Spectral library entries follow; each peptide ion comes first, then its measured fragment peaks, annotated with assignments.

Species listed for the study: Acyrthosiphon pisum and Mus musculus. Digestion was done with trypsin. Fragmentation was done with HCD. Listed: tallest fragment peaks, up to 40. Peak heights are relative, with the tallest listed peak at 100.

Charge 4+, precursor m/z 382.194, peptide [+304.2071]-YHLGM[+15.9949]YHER
110.071; 100 (immonium H) / 115.021; 23 /
136.076; 27 (immonium Y) / 143.016; 4 /
159.047; 4 / 160.043; 45 /
175.119; 13 (y1+) / 178.053; 7 /
199.181; 8 / 209.063; 8 /
221.114; 9 (y3++) / 223.155; 5 /
227.074; 15 / 255.069; 20 /
273.079; 5 / 289.175; 9 /
302.646; 4 (y4++) / 303.172; 11 (b2++) /
304.162; 17 (y2+) / 305.214; 12 (tag ion) /
332.167; 5 / 364.088; 25 /
366.194; 4 (prec-CH4SO++++) / 372.675; 12 (y6-CH4SO++) /
388.225; 8 (b4++) / 404.674; 4 (y6++) /
429.217; 4 / 429.743; 5 /
440.283; 16 (a1+) / 441.221; 20 (y3+) /
451.320; 4 / 468.278; 38 (b1+) /
537.349; 5 / 538.352; 13 /
604.284; 13 (y4+) / 605.337; 11 (b2+) /
687.321; 5 (y5-CH4SO+) / 744.342; 19 (y6-CH4SO+) /
808.341; 4 (y6+) / 857.426; 5 (y7-CH4SO+)
ID confidence: 0.99

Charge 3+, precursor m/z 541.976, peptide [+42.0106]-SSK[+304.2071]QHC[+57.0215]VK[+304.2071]
110.071; 100 (immonium H) / 136.076; 8 /
175.119; 16 / 178.053; 26 /
194.648; 8 / 199.071; 6 (b2-H2O+) /
210.025; 31 / 212.021; 13 /
221.103; 6 / 230.170; 15 /
298.097; 7 (internal-HC[+57.0215]) / 305.214; 20 (tag ion) /
388.288; 28 / 406.961; 6 /
424.242; 11 (y4++) / 443.757; 11 /
451.320; 51 (y1+) / 457.755; 12 (b5++) /
466.267; 8 / 492.265; 6 /
510.792; 7 / 511.293; 9 /
523.772; 14 / 537.770; 11 (b6++) /
550.388; 43 (y2+) / 621.389; 9 (a3+) /
649.384; 39 (b3+) / 666.410; 10 /
690.356; 6 / 710.419; 57 (y3+) /
725.388; 12 / 733.898; 32 /
749.448; 11 (a4+) / 777.442; 56 (b4+) /
847.478; 18 (y4+) / 914.500; 7 (b5+) /
922.418; 7 / 1292.643; 6 /
1309.667; 20 / 1311.663; 16
ID confidence: 0.99

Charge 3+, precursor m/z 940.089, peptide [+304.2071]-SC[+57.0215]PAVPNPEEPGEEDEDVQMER
155.082; 4 (internal-PG) / 167.081; 6 /
175.119; 13 (y1+) / 178.053; 9 /
184.108; 6 (internal-PN-CO) / 199.108; 10 (internal-PE-CO) /
210.025; 7 / 212.103; 30 (internal-PN) /
227.103; 23 (internal-PE) / 284.124; 6 (internal-EPG) /
325.169; 6 / 356.145; 35 (internal-PEE) /
360.687; 4 / 392.247; 9 (b1+) /
421.172; 5 / 435.202; 6 (y3+) /
438.198; 8 (internal-PNPE) / 524.282; 4 (a2+) /
528.194; 5 (internal-PGEED) / 552.277; 44 (b2+) /
563.260; 8 (y4+) / 567.241; 8 (internal-PNPEE) /
662.329; 24 (y5+) / 692.372; 17 (a4+) /
717.296; 16 (y12++) / 720.367; 83 (b4+) /
772.263; 6 / 777.355; 9 (y6+) /
791.440; 30 (a5+) / 819.435; 100 (b5+) /
906.399; 16 (y7+) / 1021.426; 13 (y8+) /
1030.532; 13 (b7+) / 1150.468; 14 (y9+) /
1279.511; 5 (y10+) / 1336.532; 17 (y11+) /
1433.585; 75 (y12+) / 1544.616; 6 (y13-H2O+) /
1562.627; 8 (y13+) / 1788.722; 7 (y15+)
ID confidence: 0.99